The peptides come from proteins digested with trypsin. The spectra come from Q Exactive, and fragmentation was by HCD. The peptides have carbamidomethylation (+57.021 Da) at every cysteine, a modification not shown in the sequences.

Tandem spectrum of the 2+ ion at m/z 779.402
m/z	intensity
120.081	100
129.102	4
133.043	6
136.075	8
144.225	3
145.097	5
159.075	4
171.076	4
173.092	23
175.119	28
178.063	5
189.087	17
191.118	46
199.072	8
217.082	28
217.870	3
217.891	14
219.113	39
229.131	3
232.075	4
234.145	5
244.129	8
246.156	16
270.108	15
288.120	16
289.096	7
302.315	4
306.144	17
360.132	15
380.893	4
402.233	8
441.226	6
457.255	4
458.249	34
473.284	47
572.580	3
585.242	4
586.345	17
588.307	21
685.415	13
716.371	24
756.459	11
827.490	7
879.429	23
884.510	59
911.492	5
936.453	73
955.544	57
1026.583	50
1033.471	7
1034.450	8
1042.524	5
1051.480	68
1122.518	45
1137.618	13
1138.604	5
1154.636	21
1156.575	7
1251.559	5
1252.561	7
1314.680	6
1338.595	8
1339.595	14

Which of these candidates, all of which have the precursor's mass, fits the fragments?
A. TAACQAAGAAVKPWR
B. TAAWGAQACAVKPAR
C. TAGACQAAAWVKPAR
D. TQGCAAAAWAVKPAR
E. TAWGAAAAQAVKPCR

Final answer: A, TAACQAAGAAVKPWR.

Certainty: confident, 99%
Explained peaks:
175.119: y1
458.249: y3
586.345: y4
685.415: y5
756.459: y6
827.490: y7
884.510: y8
955.544: y9
1026.583: y10
1154.636: y11
1314.680: y12
173.092: b2
244.129: b3
441.226: y3-NH3
1137.618: y11-NH3
585.242: b6-H2O
145.097: a2
360.132: int. ACQ
133.043: imm. C(cam)